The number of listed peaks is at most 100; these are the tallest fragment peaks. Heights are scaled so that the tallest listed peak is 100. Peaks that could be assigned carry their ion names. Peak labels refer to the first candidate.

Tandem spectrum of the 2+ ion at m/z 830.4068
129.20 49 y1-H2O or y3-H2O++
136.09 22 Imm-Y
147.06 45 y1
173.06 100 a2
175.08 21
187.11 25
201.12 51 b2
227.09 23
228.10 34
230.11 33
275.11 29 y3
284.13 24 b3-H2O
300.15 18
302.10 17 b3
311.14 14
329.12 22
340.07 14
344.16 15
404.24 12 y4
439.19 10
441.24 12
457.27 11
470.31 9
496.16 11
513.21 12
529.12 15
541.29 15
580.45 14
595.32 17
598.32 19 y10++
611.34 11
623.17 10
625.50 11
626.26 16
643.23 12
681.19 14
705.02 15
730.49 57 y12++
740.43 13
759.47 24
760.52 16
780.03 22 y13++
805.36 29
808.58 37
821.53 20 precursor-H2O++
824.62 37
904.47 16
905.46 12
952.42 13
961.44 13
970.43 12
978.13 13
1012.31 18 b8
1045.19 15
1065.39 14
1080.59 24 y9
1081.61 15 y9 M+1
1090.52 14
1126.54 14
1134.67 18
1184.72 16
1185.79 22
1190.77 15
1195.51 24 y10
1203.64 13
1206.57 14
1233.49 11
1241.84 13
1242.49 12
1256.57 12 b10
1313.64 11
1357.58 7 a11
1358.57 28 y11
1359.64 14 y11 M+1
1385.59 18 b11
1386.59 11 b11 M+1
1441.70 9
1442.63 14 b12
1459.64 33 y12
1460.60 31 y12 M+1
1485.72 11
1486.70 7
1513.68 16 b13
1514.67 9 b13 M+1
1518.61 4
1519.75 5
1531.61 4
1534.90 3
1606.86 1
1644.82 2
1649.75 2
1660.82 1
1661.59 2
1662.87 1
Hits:
- TVTYDFERLMEGAK (prob. 99%)
Modified residues: none
Chemical formula: C73H114N18O24S
Precursor error: +1.0 ppm
Intensity explained: 45%
Backbone bonds with an ion: 10 of 13
Precursor neutral mass: 1658.799 Da
Order taken from the database: F6-R8, L9-M10

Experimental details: Proteolytic enzyme: trypsin. Instrument and fragmentation method: Orbitrap Fusion, HCD. Fragment tolerance: 0.5 m/z.